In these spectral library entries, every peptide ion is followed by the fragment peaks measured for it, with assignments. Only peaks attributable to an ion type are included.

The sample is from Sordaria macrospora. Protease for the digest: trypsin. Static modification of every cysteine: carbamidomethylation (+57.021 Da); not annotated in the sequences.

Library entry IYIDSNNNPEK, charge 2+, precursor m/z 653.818
129.102[22] y1-H2O
136.076[519] immonium Y
147.112[36] y1
201.122[11] internal-ID-CO
227.102[15] internal-PE
229.117[15] internal-ID
249.159[1000] a2
276.155[11] y2
277.155[479] b2
355.196[17] y3-H2O
373.209[202] y3
392.180[27] internal-YID
430.171[11] internal-SNNN
470.222[35] y4-NH3
487.251[57] y4
584.266[11] y5-NH3
601.291[32] y5
715.333[42] y6
785.339[16] y7-NH3
802.369[307] y7
899.390[30] y8-H2O
900.365[63] y8-NH3
917.397[646] y8
1012.463[31] y9-H2O
1030.473[780] y9
1193.542[173] y10
Probability correct: 0.99